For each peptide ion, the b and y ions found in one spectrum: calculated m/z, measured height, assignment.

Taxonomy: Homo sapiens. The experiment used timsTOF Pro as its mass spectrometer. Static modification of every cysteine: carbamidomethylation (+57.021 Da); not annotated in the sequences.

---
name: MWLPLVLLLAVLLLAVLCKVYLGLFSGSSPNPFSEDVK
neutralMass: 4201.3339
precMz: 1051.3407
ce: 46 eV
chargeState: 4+
mz: [318.127, 361.208, 431.211, 490.251, 516.753, 577.283, 641.348, 740.416, 749.346, 821.404, 853.500, 966.585, 1032.500, 1079.669, 1119.532, 1130.209, 1150.706, 1166.070, 1206.564, 1222.612, 1263.585, 1272.146, 1350.617, 1497.686]
intensity: [90, 100, 75, 13, 14, 13, 20, 65, 18, 44, 53, 14, 79, 61, 58, 34, 62, 48, 13, 48, 30, 70, 29, 35]
assignment: ["b_2", "y_3", "b_3", "y_4", "y_9^2", "y_5", "b_5", "b_6", "y_14^2", "y_7", "b_7", "b_8", "y_9", "b_9", "y_10", "b_20^2", "b_10", "y_21^2", "y_11", "y_22^2", "y_12", "y_23^2", "y_13", "y_14"]

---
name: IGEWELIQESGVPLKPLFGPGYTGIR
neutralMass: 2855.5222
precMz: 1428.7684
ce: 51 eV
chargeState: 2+
mz: [446.272, 486.235, 615.277, 666.357, 728.361, 763.410, 820.431, 841.445, 1177.636, 1515.868]
intensity: [85, 62, 21, 21, 42, 100, 75, 19, 21, 42]
assignment: ["y_4", "b_4", "b_5", "y_6", "b_6", "y_7", "y_8", "b_7", "y_11", "y_14"]

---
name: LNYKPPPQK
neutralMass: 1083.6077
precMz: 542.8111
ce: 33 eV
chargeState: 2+
mz: [228.134, 372.224, 469.277, 566.330, 616.345, 694.425, 713.398, 810.451, 857.488, 938.509, 971.531]
intensity: [38, 35, 46, 100, 17, 49, 30, 28, 14, 16, 25]
assignment: ["b_2", "y_3", "y_4", "y_5", "b_5", "y_6", "b_6", "b_7", "y_7", "b_8", "y_8"]

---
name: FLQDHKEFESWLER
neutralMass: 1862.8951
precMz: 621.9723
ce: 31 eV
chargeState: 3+
mz: [261.160, 417.246, 603.325, 631.296, 680.836, 690.357, 738.349, 769.399, 802.379, 819.400, 858.921, 898.442, 966.468, 1095.510]
intensity: [68, 82, 100, 84, 68, 31, 78, 26, 69, 59, 54, 39, 49, 12]
assignment: ["b_2", "y_3", "y_4", "b_10^2", "y_10^2", "y_5", "y_11^2", "b_6", "y_12^2", "y_6", "y_13^2", "b_7", "y_7", "y_8"]

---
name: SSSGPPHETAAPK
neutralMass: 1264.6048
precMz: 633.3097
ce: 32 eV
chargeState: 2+
mz: [386.240, 650.289, 779.332, 850.442, 880.380]
intensity: [19, 30, 100, 39, 15]
assignment: ["y_4", "b_7", "b_8", "y_8", "b_9"]